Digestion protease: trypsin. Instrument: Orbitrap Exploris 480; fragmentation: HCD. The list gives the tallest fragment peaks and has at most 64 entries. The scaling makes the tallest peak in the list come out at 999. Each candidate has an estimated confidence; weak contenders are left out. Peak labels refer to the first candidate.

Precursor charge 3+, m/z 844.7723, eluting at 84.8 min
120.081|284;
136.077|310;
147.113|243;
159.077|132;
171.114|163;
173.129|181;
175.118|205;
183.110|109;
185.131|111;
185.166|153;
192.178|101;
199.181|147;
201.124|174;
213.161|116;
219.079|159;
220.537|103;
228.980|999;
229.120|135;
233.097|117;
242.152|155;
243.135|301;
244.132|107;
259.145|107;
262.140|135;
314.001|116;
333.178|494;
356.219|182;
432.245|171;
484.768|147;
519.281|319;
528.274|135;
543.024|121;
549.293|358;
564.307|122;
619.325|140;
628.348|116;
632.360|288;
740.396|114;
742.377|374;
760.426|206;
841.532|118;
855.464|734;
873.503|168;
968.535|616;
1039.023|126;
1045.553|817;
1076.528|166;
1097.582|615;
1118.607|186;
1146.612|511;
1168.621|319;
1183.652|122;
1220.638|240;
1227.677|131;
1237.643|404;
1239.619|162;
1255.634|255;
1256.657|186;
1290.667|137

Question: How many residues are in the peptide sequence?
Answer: It contains 23 residues.

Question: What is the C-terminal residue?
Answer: K = lysine.

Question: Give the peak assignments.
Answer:
y1: 147.113
y2: 262.140
y3: 333.178
y4: 432.245
y5: 519.281
y6: 632.360
y7: 760.426
y8: 873.503
y10: 1045.553
y11: 1146.612
b2: 213.161
b3^2: 185.131
b6: 742.377
b7: 855.464
b8: 968.535
b8^2: 484.768
b9: 1097.582
b9^2: 549.293
b10: 1168.621
b11: 1255.634
y2-H2O: 244.132
b11-H2O: 1237.643
b11-H2O^2: 619.325
a2: 185.166
int AS: 159.077
int VA: 171.114
int LS-CO: 173.129
int LS: 201.124
int SM: 219.079
int DL: 229.120
int MT: 233.097
int LQ: 242.152
int LE: 243.135
int LLE: 356.219
int IREE: 528.274

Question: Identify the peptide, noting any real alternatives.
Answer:
1) VIREEDLLEASMTGDLQLSVADK (0.90)

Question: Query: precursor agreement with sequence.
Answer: Since the calculated m/z is 844.7669, the error works out to +6.4 ppm.

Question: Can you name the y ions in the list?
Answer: y1, y2, y3, y4, y5, y6, y7, y8, y10 and y11.